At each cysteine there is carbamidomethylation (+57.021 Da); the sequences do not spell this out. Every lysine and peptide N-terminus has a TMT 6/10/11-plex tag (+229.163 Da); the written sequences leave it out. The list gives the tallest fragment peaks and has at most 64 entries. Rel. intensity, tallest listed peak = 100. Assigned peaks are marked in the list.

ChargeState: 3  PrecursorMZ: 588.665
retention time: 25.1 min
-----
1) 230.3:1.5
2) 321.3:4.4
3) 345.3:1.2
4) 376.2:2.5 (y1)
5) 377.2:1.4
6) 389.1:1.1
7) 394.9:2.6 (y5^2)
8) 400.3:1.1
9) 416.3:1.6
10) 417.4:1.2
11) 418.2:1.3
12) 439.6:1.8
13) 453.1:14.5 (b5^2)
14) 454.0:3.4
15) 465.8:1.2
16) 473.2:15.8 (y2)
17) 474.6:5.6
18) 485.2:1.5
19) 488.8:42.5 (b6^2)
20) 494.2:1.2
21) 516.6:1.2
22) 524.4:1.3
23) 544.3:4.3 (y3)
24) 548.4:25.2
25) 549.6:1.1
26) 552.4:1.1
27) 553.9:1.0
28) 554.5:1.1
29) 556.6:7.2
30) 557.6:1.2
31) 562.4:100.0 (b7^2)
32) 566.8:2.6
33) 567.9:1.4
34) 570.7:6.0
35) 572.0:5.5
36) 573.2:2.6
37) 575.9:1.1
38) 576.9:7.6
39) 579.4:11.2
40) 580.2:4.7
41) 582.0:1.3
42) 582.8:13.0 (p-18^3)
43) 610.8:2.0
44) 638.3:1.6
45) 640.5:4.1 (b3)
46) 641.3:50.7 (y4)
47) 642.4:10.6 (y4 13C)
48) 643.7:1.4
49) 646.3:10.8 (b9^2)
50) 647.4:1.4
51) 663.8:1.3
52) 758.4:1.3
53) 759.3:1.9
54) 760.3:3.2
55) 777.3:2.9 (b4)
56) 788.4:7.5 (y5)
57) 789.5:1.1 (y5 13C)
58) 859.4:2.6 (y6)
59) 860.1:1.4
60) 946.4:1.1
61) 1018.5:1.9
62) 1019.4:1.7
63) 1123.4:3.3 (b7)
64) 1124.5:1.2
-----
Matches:
1. HLCHQAFPAPK (high)
Molecular formula: C75[13C]8H128N20[15N]2O18S
Calculated mass: 1762.9707 Da
Bond coverage: 8 of 10
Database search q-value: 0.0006
Protein match: Atlastin-1 (Atl1, Q8BH66)
Protein positions: 536-546
Protein's organism: Mus musculus
Measured neutral mass: 1762.973 Da
Stretches of unproven order: H1-C3

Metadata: Species listed for the study: Homo sapiens and Mus musculus. Digestion of the proteins employed trypsin. Tandem mass spectra were obtained by CID. Fragments were measured at unit resolution, so match them within 0.5 m/z.